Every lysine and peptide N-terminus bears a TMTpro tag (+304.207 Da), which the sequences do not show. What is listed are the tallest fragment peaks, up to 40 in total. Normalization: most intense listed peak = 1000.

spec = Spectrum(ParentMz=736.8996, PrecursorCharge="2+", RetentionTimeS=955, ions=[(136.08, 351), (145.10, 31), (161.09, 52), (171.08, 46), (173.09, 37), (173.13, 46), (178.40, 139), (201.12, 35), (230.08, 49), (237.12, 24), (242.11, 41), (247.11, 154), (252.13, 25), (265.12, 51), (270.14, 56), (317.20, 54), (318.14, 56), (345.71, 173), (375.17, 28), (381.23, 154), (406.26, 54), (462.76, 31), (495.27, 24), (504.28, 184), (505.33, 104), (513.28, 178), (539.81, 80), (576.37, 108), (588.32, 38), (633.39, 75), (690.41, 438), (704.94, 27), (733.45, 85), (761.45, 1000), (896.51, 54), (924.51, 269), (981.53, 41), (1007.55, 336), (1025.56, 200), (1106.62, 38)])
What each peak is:
imm Y	136.08
int. TA-CO	145.10
y_2	161.09
int. TA	173.09
int. TV-CO	173.13
int. TV	201.12
int. YT-CO	237.12
int. YT-H2O	247.11
int. YT	265.12
b_1	406.26
b_2	505.33
b_3	576.37
b_4	633.39
b_5	690.41
a_6	733.45
b_6	761.45
a_7	896.51
b_7	924.51
b_8-H2O	1007.55
b_8	1025.56
b_9-H2O	1106.62
Sequences that fit: {"TVAGGAYTVSTAA": "99%"}
Molecular formula: C58[13C]7H106N14[15N]2O22
Calculated monoisotopic mass: 1471.7843 Da
Mass error: +0.2 ppm
Matched intensity: 71%
Bonds covered: 9 of 12
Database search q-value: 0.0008
Protein match: Large ribosomal subunit protein eL43A (RPL43A, P0CX25)
Species: Saccharomyces cerevisiae
Precursor neutral mass: 1471.785 Da
Peptide ends: one end was not made by the enzyme

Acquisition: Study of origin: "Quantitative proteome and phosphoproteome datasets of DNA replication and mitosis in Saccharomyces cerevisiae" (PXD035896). Taxonomy: Saccharomyces cerevisiae. Sample conditions: strain: W303; material: cells; genotype: wild type; medium: YEPD (yeast extract, peptone, glucose); method: TMT isobaric labelling. The proteins underwent trypsin digestion. Fragmented using HCD.